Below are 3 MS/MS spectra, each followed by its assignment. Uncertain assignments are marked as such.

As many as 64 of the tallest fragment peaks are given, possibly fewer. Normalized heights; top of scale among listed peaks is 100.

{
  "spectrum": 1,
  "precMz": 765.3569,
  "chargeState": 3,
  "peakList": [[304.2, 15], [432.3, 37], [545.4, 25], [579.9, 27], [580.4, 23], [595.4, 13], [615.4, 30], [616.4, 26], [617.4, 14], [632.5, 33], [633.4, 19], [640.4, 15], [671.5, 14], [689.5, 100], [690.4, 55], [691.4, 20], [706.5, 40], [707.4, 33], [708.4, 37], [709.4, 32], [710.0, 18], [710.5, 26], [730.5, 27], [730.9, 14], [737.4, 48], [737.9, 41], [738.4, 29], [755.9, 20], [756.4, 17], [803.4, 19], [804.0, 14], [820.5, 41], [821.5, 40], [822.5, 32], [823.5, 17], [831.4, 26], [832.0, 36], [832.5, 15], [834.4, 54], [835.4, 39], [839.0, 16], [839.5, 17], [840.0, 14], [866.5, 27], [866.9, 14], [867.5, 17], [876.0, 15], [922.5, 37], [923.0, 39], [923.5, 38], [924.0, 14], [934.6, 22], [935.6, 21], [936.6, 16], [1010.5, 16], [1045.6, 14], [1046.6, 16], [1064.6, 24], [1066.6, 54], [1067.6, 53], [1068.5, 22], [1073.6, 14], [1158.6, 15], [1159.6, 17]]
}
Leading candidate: MPSAVGYQPNLADEMGSLQER with an M+1 precursor
Match probability: 0.99
Matched intensity: 40% | Protein match: ATP synthase subunit beta (atpD, B7GTZ3)
Fragment assignments: 689.5 y6, 690.4 y6+i, 834.4 b8, 737.4 b14^2, 820.5 y7, 706.5 b7, 432.3 y3, 922.5 b18-H2O^2, 632.5 y5, 615.4 b12^2 or y5-NH3, 730.5 y13^2, 579.9 b11^2, 831.4 b16^2, 545.4 y4, 1064.6 y9, 1046.6 y9-H2O, 876.0 y15^2, 304.2 y2, 1158.6 b11, 671.5 y6-H2O, 1045.6 b10

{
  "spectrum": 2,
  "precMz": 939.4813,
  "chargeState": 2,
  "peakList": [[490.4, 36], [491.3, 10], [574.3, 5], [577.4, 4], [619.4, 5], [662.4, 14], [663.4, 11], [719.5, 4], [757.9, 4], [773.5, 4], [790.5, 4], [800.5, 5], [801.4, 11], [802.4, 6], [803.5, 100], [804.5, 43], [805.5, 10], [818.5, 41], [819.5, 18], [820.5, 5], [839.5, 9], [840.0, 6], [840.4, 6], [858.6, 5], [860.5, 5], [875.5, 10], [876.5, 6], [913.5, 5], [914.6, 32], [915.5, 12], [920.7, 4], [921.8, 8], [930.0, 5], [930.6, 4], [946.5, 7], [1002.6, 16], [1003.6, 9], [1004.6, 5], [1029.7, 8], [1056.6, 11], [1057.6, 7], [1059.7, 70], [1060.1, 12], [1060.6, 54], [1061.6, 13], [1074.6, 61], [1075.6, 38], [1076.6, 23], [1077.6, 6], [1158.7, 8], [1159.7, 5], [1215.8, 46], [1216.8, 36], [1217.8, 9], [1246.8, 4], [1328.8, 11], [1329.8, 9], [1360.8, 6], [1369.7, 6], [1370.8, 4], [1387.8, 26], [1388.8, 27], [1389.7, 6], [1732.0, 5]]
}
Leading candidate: AQYWLGVGAQPSEPVFK with an M+1 precursor
Match probability: 0.99
Matched intensity: 77% | Protein match: Small ribosomal subunit protein bS16 (rpsP, B7GMZ8)
Fragment assignments: 803.5 y7, 1059.7 y10, 1074.6 b10, 1215.8 y12, 804.5 y7+i, 818.5 b7, 1075.6 b10+i, 490.4 y4, 1216.8 y12+i, 914.6 y8-NH3, 1388.8 b13+i, 1387.8 b13, 819.5 b7+i, 1002.6 y9, 662.4 b5, 915.5 y8-NH3+i, 1328.8 y13, 801.4 b7-NH3, 1056.6 b10-H2O, 491.3 y4+i, 875.5 b8, 839.5 y15^2, 1003.6 y9+i, 1329.8 y13+i, 1158.7 y11, 946.5 b9, 1369.7 b13-H2O, 876.5 b8+i, 802.4 b7-NH3+i, 619.4 y5, 800.5 b7-H2O, 930.0 parent-H2O^2, 1159.7 y11+i, 858.6 b8-NH3, 913.5 y8-H2O, 757.9 y14^2, 719.5 b6, 790.5 a7

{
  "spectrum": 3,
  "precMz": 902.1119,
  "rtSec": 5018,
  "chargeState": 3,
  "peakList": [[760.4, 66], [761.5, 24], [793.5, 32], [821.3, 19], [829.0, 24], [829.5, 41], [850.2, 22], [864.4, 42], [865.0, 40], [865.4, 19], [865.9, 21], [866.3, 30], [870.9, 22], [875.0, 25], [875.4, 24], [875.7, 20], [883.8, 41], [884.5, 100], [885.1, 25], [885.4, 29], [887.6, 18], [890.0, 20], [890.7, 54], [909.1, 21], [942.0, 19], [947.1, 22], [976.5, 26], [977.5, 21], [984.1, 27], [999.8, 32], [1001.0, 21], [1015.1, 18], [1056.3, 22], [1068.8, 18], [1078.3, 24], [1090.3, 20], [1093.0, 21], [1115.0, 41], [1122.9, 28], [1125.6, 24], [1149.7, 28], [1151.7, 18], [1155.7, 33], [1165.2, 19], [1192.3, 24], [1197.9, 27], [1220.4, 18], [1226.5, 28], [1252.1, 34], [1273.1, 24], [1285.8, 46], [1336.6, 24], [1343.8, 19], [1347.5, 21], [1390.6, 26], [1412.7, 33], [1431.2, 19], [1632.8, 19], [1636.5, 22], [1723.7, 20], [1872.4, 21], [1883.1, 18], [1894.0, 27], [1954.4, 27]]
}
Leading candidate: NMITGAAQMDGAILVVAATDGPMAQTR with an M+1 precursor
Match probability: 0.60
Fragment assignments: 760.4 y7, 864.4 b18^2, 1115.0 b23^2, 793.5 b16^2, 1122.9 y23^2, 976.5 y9, 875.4 y8, 829.0 b17^2, 761.5 y7+i

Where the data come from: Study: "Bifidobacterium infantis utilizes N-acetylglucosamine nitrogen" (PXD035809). Species in the dataset: Bifidobacterium longum subsp. infantis and Bifidobacterium longum subsp. infantis ATCC 15697 = JCM 1222 = DSM 20088. Cleavage enzyme: trypsin. Instrument = Orbitrap Fusion. Fragments were measured at unit resolution, so match them within 0.5 m/z.